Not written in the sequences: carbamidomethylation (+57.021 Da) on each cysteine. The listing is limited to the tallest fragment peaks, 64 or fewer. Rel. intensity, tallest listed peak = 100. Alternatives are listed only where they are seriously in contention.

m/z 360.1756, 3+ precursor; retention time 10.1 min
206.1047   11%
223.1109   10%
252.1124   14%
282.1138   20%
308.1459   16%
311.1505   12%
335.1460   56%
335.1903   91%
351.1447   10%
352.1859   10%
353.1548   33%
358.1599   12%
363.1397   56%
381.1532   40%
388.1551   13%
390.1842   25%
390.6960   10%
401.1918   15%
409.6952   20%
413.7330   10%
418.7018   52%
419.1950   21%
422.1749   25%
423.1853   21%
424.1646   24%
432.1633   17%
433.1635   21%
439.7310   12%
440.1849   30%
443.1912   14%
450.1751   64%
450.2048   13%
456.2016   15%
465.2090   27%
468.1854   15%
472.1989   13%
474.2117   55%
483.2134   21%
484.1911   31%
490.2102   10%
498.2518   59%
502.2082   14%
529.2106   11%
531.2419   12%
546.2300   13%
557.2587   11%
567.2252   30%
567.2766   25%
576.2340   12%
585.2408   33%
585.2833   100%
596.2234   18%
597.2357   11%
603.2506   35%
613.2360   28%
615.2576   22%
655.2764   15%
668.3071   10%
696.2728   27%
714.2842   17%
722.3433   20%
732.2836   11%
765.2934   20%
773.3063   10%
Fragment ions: 335.1903 (y_3), 498.2518 (y_4), 585.2833 (y_5), 722.3433 (y_6), 390.1842 (y_7++), 418.7018 (y_8++), 483.2134 (y_9++), 423.1853 (b_8++), 567.2766 (y_5-H2O), 353.1548 (y_6-NH3++), 409.6952 (y_8-H2O++), 474.2117 (y_9-H2O++)
Assignment: IEGGHSYTSK
Certainty: very high, 99%
Alternative assignments: none close
Modifications: none; Elemental formula: C46H71N13O17; Calculated mass: 1077.5091 Da; Mass error: -3.8 ppm; Share of listed intensity explained: 34%; Bonds covered: 8 of 9; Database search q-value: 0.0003; Order not fixed by the main ion series: S9-K10

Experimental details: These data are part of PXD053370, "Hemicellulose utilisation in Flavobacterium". In terms of species, the sample is from Flavobacterium sp. F52. Sample details: strain: DSM2064 (UW101); material: whole cells; medium: minimal A medium with xyloglucan. The proteins underwent trypsin digestion. Which instrument? Orbitrap Fusion.